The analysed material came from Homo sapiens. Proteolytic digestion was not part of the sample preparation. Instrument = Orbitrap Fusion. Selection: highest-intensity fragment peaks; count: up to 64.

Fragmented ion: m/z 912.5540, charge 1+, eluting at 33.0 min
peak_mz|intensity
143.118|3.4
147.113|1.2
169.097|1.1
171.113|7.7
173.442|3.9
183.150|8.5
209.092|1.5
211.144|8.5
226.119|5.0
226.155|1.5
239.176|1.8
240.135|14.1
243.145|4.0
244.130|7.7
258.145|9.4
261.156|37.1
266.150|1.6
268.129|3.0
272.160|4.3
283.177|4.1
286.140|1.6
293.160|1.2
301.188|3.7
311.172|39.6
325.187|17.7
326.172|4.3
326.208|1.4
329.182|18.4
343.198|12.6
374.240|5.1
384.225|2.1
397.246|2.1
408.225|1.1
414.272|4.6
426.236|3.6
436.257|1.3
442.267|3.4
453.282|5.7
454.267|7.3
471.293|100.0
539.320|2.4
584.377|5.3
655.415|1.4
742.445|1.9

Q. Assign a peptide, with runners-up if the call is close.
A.
* AVSAIPINK (confident)

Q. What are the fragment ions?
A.
471.29,y4
311.17,b4-18
261.16,y2
329.18,b4
325.19,int. PIN
258.15,b3
183.15,int. IP-28
211.14,int. IP
171.11,b2
454.27,y4-17
453.28,y4-18
584.38,y5
374.24,y3
414.27,a5
272.16,int. SAI
243.15,y2-18
301.19,a4
143.12,a2
442.27,b5
539.32,b6
742.45,y7
655.42,y6
147.11,y1

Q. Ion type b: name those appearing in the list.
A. b2, b3, b4, b5 and b6.

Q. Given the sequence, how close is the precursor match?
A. The expected m/z is 912.5513, making the error +3.0 ppm.